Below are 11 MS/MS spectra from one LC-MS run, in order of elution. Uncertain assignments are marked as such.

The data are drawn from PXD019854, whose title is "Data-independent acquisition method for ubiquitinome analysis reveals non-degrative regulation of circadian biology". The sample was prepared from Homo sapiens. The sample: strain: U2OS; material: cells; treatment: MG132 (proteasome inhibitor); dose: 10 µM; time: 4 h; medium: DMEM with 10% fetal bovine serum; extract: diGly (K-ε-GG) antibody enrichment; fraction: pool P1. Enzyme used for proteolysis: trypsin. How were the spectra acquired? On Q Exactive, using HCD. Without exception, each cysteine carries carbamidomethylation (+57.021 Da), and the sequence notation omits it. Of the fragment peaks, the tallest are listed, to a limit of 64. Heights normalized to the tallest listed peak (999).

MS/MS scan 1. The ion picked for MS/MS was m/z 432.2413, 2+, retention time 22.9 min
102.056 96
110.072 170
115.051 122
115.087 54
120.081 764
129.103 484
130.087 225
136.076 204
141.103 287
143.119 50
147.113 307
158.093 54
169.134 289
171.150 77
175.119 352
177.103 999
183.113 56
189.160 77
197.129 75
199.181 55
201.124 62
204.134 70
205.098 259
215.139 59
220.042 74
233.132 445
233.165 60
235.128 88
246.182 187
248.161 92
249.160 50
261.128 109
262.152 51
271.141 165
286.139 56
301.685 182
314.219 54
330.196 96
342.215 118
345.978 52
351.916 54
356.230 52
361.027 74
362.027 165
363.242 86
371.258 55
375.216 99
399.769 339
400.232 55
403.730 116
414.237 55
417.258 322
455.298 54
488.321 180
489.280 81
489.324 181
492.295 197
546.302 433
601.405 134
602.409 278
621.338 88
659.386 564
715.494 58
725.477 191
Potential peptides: not identified

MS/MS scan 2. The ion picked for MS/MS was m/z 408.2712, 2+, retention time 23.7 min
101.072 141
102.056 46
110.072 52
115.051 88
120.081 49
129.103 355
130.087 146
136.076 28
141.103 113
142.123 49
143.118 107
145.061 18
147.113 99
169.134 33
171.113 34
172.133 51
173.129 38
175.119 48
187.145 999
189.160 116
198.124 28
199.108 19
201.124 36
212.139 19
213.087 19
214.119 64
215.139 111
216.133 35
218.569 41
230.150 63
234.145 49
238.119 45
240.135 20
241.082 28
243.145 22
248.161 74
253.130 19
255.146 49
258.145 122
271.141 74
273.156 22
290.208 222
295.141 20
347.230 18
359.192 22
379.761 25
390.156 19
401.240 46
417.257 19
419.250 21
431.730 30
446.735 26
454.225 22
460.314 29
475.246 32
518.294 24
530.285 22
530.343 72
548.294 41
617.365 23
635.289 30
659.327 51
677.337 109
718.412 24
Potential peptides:
1. NIKIISK | 70%
Annotation: {"y1-H2O": 129.103, "y1-NH3": 130.087, "y1": 147.113, "y2-H2O": 216.133, "y2": 234.145, "y3": 347.230, "y4": 460.314}

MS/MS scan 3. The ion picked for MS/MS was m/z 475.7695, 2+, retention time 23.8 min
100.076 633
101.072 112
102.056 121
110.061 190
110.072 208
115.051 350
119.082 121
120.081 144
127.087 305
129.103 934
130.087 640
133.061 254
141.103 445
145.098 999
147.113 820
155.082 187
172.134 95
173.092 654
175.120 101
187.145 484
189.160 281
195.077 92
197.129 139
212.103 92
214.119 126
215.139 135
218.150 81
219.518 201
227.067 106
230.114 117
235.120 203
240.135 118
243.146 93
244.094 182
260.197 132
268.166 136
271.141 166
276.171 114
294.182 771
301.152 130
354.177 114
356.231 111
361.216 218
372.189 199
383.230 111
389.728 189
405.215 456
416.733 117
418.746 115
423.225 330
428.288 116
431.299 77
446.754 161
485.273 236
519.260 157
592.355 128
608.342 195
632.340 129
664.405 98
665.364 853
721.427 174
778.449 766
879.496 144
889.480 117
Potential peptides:
1. ATLK[+114.0429]EFK | 98%
Explained intensity: 60%; Backbone bonds with an ion: 6 of 6
Annotation: {"imm. E": 102.056, "imm. F": 120.081, "y1-H2O": 129.103, "y1-NH3": 130.087, "a2": 145.098, "y1": 147.113, "b2-H2O": 155.082, "b2": 173.092, "int. TL-CO": 187.145, "int. TL-H2O": 197.129, "int. TL": 215.139, "b3-H2O": 268.166, "y2-H2O": 276.171, "y2": 294.182, "int. K[+114.0429]E-H2O": 354.177, "int. LK[+114.0429]": 356.231, "int. K[+114.0429]E": 372.189, "y5^2": 389.728, "y3-H2O": 405.215, "y3": 423.225, "int. LK[+114.0429]E": 485.273, "int. K[+114.0429]EF": 519.260, "int. LK[+114.0429]EF": 632.340, "y4": 665.364, "y5": 778.449, "y6": 879.496}

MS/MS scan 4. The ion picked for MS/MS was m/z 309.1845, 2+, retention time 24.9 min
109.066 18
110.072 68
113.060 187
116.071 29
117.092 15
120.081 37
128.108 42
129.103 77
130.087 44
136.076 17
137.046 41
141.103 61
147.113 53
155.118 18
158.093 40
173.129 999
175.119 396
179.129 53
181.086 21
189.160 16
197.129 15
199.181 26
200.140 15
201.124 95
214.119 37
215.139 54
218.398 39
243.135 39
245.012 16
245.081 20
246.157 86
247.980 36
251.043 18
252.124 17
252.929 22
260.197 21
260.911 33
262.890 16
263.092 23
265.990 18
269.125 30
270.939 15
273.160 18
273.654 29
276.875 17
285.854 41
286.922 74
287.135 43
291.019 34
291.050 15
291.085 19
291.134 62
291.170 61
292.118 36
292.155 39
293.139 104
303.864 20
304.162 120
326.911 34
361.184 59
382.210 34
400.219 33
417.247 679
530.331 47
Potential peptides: unassigned

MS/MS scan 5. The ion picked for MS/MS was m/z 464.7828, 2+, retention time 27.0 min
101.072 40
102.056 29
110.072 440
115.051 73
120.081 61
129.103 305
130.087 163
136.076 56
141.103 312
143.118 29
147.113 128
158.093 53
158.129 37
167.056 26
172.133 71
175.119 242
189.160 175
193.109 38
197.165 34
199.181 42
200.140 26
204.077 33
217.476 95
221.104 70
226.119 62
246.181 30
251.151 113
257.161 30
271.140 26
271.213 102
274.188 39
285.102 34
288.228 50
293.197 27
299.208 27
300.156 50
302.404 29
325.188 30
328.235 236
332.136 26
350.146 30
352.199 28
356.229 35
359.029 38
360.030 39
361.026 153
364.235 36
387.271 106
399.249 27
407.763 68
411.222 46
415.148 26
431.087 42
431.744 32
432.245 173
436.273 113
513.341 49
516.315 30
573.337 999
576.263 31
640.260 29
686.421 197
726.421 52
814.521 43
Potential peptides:
1. K[+114.0429]IGELVR | 98%
Explained intensity: 35%; Backbone bonds with an ion: 6 of 6
Annotation: {"imm. E": 102.056, "y1-NH3": 158.093, "y1": 175.119, "y2-NH3": 257.161, "y2": 274.188, "int. IGE": 300.156, "a2": 328.235, "b2": 356.229, "y3": 387.271, "y4": 516.315, "y5": 573.337, "y6": 686.421}

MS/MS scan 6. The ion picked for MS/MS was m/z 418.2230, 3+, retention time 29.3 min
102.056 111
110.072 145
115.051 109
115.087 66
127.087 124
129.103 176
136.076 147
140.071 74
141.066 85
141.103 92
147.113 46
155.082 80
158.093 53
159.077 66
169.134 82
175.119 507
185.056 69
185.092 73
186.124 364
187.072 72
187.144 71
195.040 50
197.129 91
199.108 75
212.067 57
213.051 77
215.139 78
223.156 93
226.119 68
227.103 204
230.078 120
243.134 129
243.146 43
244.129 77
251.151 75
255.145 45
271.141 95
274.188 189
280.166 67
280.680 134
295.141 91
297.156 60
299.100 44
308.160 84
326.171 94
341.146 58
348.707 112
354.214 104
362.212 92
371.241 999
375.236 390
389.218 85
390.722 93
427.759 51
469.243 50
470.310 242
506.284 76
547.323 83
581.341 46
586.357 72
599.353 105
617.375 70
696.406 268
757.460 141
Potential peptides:
1. ETLEYK[+114.0429]TVR | 90%
Explained intensity: 21%; Backbone bonds with an ion: 5 of 8
Annotation: {"a1": 102.056, "imm. Y": 136.076, "y1-NH3": 158.093, "y1": 175.119, "y2": 274.188, "b3-H2O": 326.171, "y3": 375.236, "y5^2": 390.722, "y4": 617.375}

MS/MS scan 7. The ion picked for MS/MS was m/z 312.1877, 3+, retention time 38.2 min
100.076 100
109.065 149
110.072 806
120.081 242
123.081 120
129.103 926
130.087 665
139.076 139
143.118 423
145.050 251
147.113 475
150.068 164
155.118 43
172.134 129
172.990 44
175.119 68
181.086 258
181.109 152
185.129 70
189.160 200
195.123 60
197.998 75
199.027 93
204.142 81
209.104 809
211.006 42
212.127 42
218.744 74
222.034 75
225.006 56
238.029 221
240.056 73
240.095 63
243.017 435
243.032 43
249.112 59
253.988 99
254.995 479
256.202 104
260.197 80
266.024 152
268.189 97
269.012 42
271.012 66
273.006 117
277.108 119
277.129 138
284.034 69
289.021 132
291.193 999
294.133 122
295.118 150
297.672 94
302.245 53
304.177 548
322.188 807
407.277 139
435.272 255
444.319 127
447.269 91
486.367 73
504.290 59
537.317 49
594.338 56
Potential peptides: not identified

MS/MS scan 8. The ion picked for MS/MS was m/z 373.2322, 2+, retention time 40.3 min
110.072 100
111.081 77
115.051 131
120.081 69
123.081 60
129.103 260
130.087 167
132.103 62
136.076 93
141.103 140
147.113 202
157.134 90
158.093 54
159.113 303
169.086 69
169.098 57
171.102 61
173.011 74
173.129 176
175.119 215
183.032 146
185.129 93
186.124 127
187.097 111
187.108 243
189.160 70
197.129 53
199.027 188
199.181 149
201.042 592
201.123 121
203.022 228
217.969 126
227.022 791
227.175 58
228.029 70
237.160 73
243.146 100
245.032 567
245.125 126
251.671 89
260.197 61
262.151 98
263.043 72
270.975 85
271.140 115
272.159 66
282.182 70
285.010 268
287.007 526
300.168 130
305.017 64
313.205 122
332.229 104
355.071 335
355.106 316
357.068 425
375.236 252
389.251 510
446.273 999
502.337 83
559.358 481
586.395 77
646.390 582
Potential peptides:
1. VSIAISR | 98%
Explained intensity: 29%; Backbone bonds with an ion: 6 of 6
Annotation: {"y1-NH3": 158.093, "a2": 159.113, "b2-H2O": 169.098, "y1": 175.119, "b2": 187.108, "y2-NH3": 245.125, "y2": 262.151, "int. SIA": 272.159, "b3-H2O": 282.182, "y3": 375.236, "y4": 446.273, "y5": 559.358, "y6": 646.390}

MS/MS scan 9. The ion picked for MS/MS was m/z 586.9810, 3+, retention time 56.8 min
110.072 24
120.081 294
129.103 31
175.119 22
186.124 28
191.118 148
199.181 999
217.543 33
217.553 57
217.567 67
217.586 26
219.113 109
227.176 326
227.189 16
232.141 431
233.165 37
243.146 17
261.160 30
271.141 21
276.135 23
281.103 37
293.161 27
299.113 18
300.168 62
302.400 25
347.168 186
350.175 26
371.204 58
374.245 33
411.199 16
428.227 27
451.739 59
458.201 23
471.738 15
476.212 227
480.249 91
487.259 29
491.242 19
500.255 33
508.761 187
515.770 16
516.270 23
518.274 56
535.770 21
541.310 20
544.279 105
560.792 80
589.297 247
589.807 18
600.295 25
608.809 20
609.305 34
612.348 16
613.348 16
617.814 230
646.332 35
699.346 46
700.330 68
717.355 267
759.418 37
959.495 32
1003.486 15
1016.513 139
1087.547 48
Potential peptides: no reliable match

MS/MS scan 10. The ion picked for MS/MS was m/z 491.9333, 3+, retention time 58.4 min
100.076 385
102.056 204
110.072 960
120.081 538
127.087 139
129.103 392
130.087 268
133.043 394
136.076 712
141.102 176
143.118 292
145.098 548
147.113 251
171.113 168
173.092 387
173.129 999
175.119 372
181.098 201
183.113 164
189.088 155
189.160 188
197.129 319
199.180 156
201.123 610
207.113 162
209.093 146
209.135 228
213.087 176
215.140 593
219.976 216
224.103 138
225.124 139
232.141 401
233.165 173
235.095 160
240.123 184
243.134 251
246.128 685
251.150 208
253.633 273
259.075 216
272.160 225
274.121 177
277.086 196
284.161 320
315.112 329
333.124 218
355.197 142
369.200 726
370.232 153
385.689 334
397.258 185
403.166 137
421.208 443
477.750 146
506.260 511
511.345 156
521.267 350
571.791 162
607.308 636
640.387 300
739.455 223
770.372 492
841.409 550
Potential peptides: no peptide assigned
Part of the spectrum fits: ATCIEM[+15.9949]VTSLAYTHHGR, 4+, precursor 491.49. Ions: b2 173.092, y1 175.119, y2 232.141, b3 333.124, y3 369.200, y4 506.260, y5 607.308, y6 770.372, y7 841.409

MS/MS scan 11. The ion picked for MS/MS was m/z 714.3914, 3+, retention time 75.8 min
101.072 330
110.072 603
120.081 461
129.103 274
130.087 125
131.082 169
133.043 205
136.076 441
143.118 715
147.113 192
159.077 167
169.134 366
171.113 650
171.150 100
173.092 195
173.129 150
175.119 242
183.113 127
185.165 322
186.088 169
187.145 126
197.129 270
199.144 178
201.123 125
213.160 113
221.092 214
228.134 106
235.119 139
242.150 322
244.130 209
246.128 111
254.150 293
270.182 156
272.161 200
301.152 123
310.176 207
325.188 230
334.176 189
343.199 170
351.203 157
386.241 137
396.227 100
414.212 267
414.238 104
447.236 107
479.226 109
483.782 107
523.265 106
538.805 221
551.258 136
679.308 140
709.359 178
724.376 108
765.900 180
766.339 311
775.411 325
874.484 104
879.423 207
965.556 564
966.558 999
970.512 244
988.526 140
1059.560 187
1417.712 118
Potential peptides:
1. GITAAVVINGSVANVGGTLHYK | 90%
Explained intensity: 44%; Backbone bonds with an ion: 11 of 21
Annotation: {"imm. H": 110.072, "y1-H2O": 129.103, "y1-NH3": 130.087, "imm. Y": 136.076, "a2": 143.118, "y1": 147.113, "b2": 171.113, "int. AAV": 242.150, "int. TAA": 244.130, "b3-H2O": 254.150, "int. AVV": 270.182, "b3": 272.161, "y2": 310.176, "b4-H2O": 325.188, "b4": 343.199, "a5": 386.241, "b5-H2O": 396.227, "int. LHY": 414.212, "b5": 414.238, "y3": 447.236, "y7": 775.411, "y8": 874.484, "y9-H2O": 970.512, "y9": 988.526, "y10": 1059.560}